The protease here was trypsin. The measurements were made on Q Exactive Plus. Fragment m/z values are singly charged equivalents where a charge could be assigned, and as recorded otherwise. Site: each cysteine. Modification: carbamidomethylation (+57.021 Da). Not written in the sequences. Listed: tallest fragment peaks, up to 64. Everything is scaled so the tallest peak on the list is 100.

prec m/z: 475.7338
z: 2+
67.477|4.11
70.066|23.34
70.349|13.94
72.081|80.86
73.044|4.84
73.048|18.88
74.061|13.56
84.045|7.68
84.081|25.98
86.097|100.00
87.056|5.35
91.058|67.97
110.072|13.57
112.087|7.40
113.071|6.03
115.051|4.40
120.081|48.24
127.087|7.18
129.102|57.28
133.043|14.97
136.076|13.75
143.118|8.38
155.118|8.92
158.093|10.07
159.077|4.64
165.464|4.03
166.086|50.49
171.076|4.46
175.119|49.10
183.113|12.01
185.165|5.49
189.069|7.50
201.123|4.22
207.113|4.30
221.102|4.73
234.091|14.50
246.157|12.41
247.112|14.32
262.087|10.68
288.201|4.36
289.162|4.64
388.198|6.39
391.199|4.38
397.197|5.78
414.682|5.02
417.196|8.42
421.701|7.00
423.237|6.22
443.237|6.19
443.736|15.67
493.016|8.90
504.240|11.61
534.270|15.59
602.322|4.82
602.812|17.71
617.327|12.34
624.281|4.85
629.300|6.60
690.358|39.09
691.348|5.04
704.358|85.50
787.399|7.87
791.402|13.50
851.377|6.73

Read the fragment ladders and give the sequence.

The precursor at m/z 475.7338 with charge 2+ has a neutral mass of 949.453 Da.

y ions in order from the C-terminus, measured from water plus a proton (19.018):
y1 175.119: +156.101 = R
y2 246.157: +71.038 = A
y4 504.240: +258.083 = tentatively E + E
y5 617.327: +113.087 = L/I
y6 704.358: +87.031 = S
Subtracting the last y ion from MH+: 246.10 = a gap consistent with M(+15.99) + V

Putting the steps together: [gap 246.10]SL[gap 258.083]AR. This is not a full sequence. I and L are not distinguished.

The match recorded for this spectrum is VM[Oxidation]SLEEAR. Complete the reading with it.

Gap 246.10 -> VM[Oxidation] (246.104)
Gap 258.083 -> EE (258.085)
The peptide's calculated mass is 949.454 Da.

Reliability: 99%
Explained peaks: 72.081 -> Imm-V, 84.045 -> Imm-E-H2O, 86.097 -> Imm-L/I, 112.087 -> Imm-R-NH3, 158.093 -> y(1)-NH3, 175.119 -> y(1), 183.113 -> b(2)-CH4SO, 246.157 -> y(2), 247.112 -> b(2), 417.196 -> y(7)-H2O²⁺, 443.736 -> precursor-CH4SO²⁺, 504.240 -> y(4), 617.327 -> y(5), 704.358 -> y(6), 787.399 -> y(7)-CH4SO